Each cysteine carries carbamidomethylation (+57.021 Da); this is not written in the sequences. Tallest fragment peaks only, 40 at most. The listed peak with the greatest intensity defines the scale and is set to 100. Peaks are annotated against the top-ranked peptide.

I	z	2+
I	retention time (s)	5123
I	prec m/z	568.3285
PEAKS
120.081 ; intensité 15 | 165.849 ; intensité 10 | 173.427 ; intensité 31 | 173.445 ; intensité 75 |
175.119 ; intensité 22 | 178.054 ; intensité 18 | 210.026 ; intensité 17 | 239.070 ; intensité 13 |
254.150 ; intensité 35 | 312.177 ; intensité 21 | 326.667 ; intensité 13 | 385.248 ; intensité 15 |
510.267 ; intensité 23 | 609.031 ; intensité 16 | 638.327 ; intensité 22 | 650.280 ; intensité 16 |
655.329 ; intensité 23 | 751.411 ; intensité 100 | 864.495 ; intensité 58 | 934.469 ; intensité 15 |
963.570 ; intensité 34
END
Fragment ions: y6 (751.41) | y7 (864.50) | b3-H2O (254.15) | y8 (963.57) | y4 (510.27) | y5 (638.33) | y1 (175.12) | b4 (385.25) | imm(F) (120.08)
Candidate: ATVIIQSFTR [confident, 99%]
Modifications: none
Monoisotopic mass: 1134.6397 Da
Error: +2.4 ppm
Source protein: Unconventional myosin-Vb (Myo5b, P21271)
Precursor neutral mass: 1134.642 Da
Order taken from the database: A1-T2, S7-T9

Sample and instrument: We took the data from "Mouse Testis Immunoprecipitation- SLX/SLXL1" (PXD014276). The sample material stems from Mus musculus. Sample details: material: testis lysate; treatment: SLX/SLXL1 antibody immunoprecipitation. Cleaved with trypsin. Fragmented by HCD.